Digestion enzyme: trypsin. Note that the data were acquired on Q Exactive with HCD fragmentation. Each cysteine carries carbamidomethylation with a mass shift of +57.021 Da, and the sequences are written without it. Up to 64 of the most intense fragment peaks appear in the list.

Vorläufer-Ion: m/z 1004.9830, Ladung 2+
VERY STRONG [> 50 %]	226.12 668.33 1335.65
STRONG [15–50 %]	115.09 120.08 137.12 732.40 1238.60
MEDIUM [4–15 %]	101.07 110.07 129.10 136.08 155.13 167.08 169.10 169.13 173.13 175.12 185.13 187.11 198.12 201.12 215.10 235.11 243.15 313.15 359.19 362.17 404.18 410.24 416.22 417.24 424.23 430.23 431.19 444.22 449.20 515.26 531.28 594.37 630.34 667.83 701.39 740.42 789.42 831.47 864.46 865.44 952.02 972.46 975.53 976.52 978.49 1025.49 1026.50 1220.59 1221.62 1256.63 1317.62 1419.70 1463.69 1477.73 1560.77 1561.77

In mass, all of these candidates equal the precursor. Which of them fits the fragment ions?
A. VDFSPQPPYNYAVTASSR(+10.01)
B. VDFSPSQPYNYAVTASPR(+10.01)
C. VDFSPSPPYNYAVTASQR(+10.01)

Choose A, VDFSPQPPYNYAVTASSR(+10.01).

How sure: 0.99
Peak labels: imm(Q) at 101.07, imm(F) at 120.08, imm(Y) at 136.08, internal VT-CO at 173.13, y1 at 185.13, a2 at 187.11, internal PQ-CO at 198.12, internal VT at 201.12, b2 at 215.10, internal PQ at 226.12, internal FS at 235.11, internal SPQ at 313.15, y3 at 359.19, b3 at 362.17, y4 at 430.23, b4-H2O at 431.19, b4 at 449.20, y5 at 531.28, y6 at 630.34, y12^2 at 668.33, y7 at 701.39, y9 at 978.49, y11-H2O at 1220.59, y11 at 1238.60, y12 at 1335.65, y14 at 1560.77, y14 M+1 at 1561.77